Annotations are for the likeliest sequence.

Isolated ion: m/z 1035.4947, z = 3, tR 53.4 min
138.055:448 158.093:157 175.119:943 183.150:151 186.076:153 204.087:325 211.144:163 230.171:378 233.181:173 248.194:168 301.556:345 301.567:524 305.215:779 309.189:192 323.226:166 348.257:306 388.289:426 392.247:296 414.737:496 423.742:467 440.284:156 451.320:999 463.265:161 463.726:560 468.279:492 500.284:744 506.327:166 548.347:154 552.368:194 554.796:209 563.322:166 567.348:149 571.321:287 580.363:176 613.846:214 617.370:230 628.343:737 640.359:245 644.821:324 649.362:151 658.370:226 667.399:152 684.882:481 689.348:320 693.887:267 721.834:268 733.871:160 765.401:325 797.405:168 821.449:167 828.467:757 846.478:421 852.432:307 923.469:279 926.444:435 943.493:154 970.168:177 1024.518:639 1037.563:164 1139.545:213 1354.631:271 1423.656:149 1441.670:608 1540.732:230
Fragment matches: 175.119 (y1 +R) | 500.284 (y4 +PLD) | 571.321 (y5 +A) | 628.343 (y6 +G) | 765.401 (y7 +H) | 852.432 (y8 +S) | 923.469 (y9 +A) | 1024.518 (y10 +T) | 1139.545 (y11 +D) | 1354.631 (y13 +SQ) | 1441.670 (y14 +S) | 1540.732 (y15 +V) | 392.247 (b1 +[+304.2071]-S) | 548.347 (b2 +R) | 158.093 (y1-NH3) | 1423.656 (y14-H2O) | 617.370 (b3-H3PO4) | 309.189 (b3-H3PO4 2+) | 926.444 (b5-H3PO4) | 463.726 (b5-H3PO4 2+) | 733.871 (b11-H3PO4 2+) | 305.215 (tag ion)
Peptide call: [+304.2071]-SRS[+79.9663]QT[+79.9663]PLSTAAVSSQDTASHGAPLDR
Estimated probability: 25%
Competing matches: [+304.2071]-SRS[+79.9663]QTPLS[+79.9663]TAAVSSQDTASHGAPLDR (25%); [+304.2071]-SRS[+79.9663]QTPLST[+79.9663]AAVSSQDTASHGAPLDR (15%); [+304.2071]-SRS[+79.9663]QTPLSTAAVS[+79.9663]SQDTASHGAPLDR (15%)
Precursor neutral mass: 3103.462 Da

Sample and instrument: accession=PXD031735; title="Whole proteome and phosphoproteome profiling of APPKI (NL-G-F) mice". Organism: Mus musculus. Brains lysed, digested, labeled with 16 TMT tags and pooled; basic pH RP fractionation, 95% phosphopeptide enrichment and 5% whole proteome; nano-LC 2.5 h (proteome) or 4 h (phospho) gradient on Q Exactive HF. Recorded for this sample: material: brain. Proteolysis: trypsin. Fragmentation by HCD; spectra measured on Q Exactive HF.